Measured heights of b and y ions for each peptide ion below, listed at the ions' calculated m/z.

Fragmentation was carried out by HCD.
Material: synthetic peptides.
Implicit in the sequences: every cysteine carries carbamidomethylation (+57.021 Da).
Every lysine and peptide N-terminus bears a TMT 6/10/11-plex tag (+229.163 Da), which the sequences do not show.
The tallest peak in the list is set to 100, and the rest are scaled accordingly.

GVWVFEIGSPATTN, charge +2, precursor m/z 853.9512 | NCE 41
(133.061, 21) y1+
(234.108, 18) y2+
(287.192, 18) b1+
(386.260, 58) b2+
(406.193, 1) y4+
(503.246, 12) y5+
(572.339, 89) b3+
(671.408, 100) b4+
(818.476, 49) b5+
(947.519, 80) b6+
(1060.603, 10) b7+
(1117.624, 10) b8+
(1204.656, 3) b9+

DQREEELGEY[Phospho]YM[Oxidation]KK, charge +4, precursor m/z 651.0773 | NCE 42
(315.182, 13) b3++
(345.197, 100) b1+
(367.270, 14) y2++
(376.276, 38) y1+
(379.703, 7) b4++
(444.225, 22) b5++
(473.256, 7) b2+
(508.746, 47) b6++
(522.320, 2) y4++
(565.288, 16) b7++
(593.799, 16) b8++
(629.357, 3) b3+
(643.835, 3) y5++
(658.320, 34) b9++
(733.534, 3) y2+
(736.867, 5) y7++
(758.399, 4) b4+
(779.835, 9) b10++
(861.367, 4) b11++
(1016.485, 6) b6+
(1315.633, 3) b9+

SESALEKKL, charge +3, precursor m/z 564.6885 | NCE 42
(132.102, 5) y1+
(317.202, 84) b1+
(423.812, 83) y3++
(446.245, 98) b2+
(488.334, 33) y4++
(489.360, 83) y2+
(533.277, 81) b3+
(544.876, 31) y5++
(580.394, 24) y6++
(602.353, 37) b7++
(604.314, 100) b4+
(623.910, 68) y7++
(688.432, 44) y8++
(717.398, 62) b5+
(846.441, 69) b6+
(846.618, 14) y3+
(975.660, 19) y4+
(1159.781, 5) y6+

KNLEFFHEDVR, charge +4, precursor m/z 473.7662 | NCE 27
(175.119, 3) y1+
(274.187, 70) y2+
(328.162, 21) y5++
(389.214, 9) y3+
(401.696, 3) y6++
(407.781, 6) b3++
(458.936, 15) b7+++
(472.302, 39) b4++
(475.230, 6) y7++
(501.950, 9) b8+++
(518.257, 27) y4+
(540.292, 100) b9+++
(545.837, 52) b5++
(619.371, 52) b6++
(655.316, 12) y5+

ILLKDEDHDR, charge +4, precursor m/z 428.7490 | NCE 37
(175.119, 100) y1+
(214.106, 43) y3++
(271.620, 22) y4++
(290.146, 56) y2+
(336.141, 5) y5++
(343.254, 94) b1+
(427.205, 53) y3+
(456.338, 91) b2+
(463.844, 32) b4++
(474.950, 5) b8+++
(521.357, 65) b5++
(542.232, 20) y4+
(569.422, 9) b3+
(572.283, 18) y7++
(585.879, 11) b6++
(628.825, 14) y8++
(643.392, 23) b7++
(671.274, 10) y5+
(685.367, 6) y9++
(786.301, 12) y6+

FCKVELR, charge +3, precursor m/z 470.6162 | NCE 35
(175.119, 61) y1+
(288.203, 100) y2+
(377.239, 7) b1+
(417.246, 3) y3+
(437.290, 3) y5++
(447.767, 32) b3++
(497.301, 26) b4++
(516.314, 4) y4+
(517.305, 10) y6++
(537.269, 3) b2+
(561.823, 100) b5++
(618.365, 17) b6++

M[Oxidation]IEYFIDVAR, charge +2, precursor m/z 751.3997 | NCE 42
(175.119, 93) y1+
(246.156, 13) y2+
(345.224, 100) y3+
(377.206, 9) b1+
(460.251, 8) y4+
(490.290, 4) b2+
(573.336, 3) y5+
(619.332, 6) b3+
(720.404, 22) y6+
(782.396, 7) b4+
(883.467, 13) y7+
(929.464, 3) b5+
(1012.510, 7) y8+

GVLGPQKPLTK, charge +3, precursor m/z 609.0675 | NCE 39
(287.192, 49) b1+
(344.234, 3) y4++
(376.276, 45) y1+
(386.260, 89) b2+
(477.323, 36) y2+
(499.344, 44) b3+
(522.863, 17) y5++
(556.366, 61) b4+
(569.871, 76) b7++
(586.892, 3) y6++
(590.407, 10) y3+
(618.397, 4) b8++
(635.418, 25) y7++
(653.418, 1) b5+
(663.929, 33) y8++
(674.939, 8) b9++
(687.460, 100) y4+
(720.471, 20) y9++
(725.463, 6) b10++
(770.005, 5) y10++
(781.477, 12) b6+
(1044.718, 2) y5+

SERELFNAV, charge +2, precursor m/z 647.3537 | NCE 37
(118.086, 8) y1+
(189.123, 18) y2+
(303.166, 3) y3+
(317.202, 6) b1+
(366.198, 21) b4++
(422.740, 13) b5++
(446.245, 12) b2+
(450.235, 2) y4+
(496.274, 19) b6++
(553.296, 100) b7++
(588.814, 36) b8++
(602.346, 3) b3+
(731.389, 4) b4+
(844.473, 5) b5+
(848.462, 9) y7+
(977.505, 3) y8+
(991.541, 7) b6+
(1105.584, 9) b7+
(1176.621, 2) b8+

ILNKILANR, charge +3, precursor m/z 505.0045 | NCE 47
(175.119, 81) y1+
(289.162, 10) y2+
(343.254, 53) b1+
(360.199, 15) y3+
(456.338, 28) b2+
(464.323, 100) b4++
(472.316, 15) y6++
(473.283, 22) y4+
(520.865, 34) b5++
(529.338, 10) y7++
(570.381, 19) b3+
(577.407, 12) b6++
(585.880, 15) y8++
(586.367, 23) y5+
(612.926, 3) b7++
(943.625, 1) y6+
(1057.668, 2) y7+
(1170.752, 2) y8+

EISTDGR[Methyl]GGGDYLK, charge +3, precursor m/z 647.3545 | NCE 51
(359.213, 100) b1+
(376.276, 49) y1+
(472.297, 29) b2+
(489.360, 21) y2+
(559.329, 18) b3+
(583.330, 3) y9++
(644.820, 6) b11++
(652.423, 12) y3+
(660.377, 4) b4+
(767.450, 2) y4+
(775.404, 23) b5+
(824.472, 2) y5+
(832.425, 6) b6+
(881.493, 2) y6+
(938.514, 5) y7+

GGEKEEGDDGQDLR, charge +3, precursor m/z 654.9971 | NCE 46
(175.119, 44) y1+
(287.192, 5) b1+
(288.203, 100) y2+
(344.213, 3) b2+
(403.230, 2) y3+
(415.760, 4) b4++
(473.256, 9) b3+
(480.282, 7) b5++
(531.289, 2) y4+
(544.803, 5) b6++
(573.314, 3) b7++
(588.310, 29) y5+
(630.827, 8) b8++
(688.341, 9) b9++
(703.337, 10) y6+
(716.851, 3) b10++
(780.881, 1) b11++
(818.364, 1) y7+
(838.394, 2) b12++
(838.900, 1) y13++
(875.385, 4) y8+
(1004.428, 2) y9+
(1133.471, 1) y10+

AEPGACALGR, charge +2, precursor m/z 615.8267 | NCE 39
(175.119, 30) y1+
(232.140, 7) y2+
(301.207, 39) b1+
(345.224, 5) y3+
(401.205, 4) y8++
(416.262, 7) y4+
(430.250, 86) b2+
(527.303, 2) b3+
(576.292, 4) y5+
(584.324, 12) b4+
(647.329, 4) y6+
(655.361, 25) b5+
(704.351, 6) y7+
(801.404, 100) y8+
(815.392, 17) b6+
(886.429, 24) b7+
(930.446, 15) y9+
(999.513, 8) b8+
(1056.535, 8) b9+